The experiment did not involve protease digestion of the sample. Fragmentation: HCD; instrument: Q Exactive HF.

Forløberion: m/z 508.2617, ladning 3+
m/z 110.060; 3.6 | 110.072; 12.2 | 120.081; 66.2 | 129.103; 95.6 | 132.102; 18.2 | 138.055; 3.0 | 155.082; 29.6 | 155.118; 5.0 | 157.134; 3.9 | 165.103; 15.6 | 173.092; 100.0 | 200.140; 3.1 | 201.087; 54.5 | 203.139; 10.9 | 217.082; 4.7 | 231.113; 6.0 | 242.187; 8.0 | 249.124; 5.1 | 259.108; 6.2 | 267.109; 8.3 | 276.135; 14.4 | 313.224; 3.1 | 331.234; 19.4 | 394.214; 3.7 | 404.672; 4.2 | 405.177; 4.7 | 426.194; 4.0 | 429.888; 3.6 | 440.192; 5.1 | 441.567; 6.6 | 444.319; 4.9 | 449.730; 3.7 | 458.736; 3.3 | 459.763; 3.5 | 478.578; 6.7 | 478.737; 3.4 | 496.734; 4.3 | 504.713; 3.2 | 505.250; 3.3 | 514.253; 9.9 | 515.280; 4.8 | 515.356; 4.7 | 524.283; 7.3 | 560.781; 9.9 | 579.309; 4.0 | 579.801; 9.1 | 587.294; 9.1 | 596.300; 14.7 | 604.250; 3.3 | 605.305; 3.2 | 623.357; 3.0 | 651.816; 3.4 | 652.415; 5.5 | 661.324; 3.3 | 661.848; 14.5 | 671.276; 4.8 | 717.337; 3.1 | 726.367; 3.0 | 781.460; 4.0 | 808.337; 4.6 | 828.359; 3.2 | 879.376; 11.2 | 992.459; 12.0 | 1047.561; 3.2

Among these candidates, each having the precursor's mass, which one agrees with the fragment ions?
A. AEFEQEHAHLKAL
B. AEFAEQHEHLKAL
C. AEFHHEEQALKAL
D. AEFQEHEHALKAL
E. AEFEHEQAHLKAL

Answer: D (AEFQEHEHALKAL). b and y ion matches: 9 for A, 7 for B, 9 for C, 14 for D and 8 for E.

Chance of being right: 0.99
Peak annotations: 110.072 [imm. H], 120.081 [imm. F], 132.102 [y1+], 173.092 [a2+], 200.140 [int(KA)], 201.087 [b2+], 203.139 [y2+], 242.187 [int(LK)], 267.109 [int(EH)], 276.135 [int(FQ)], 313.224 [y3-H2O+], 331.234 [y3+], 405.177 [int(EFQ)], 441.567 [y11+++], 444.319 [y4+], 459.763 [y8++], 504.713 [b8++], 515.280 [y9-H2O++], 515.356 [y5+], 524.283 [y9++], 579.309 [y10-H2O++], 579.801 [y10-NH3++], 651.816 [b11-H2O++], 652.415 [y6+], 661.848 [y11++], 726.367 [y12++], 781.460 [y7+], 1047.561 [y9+]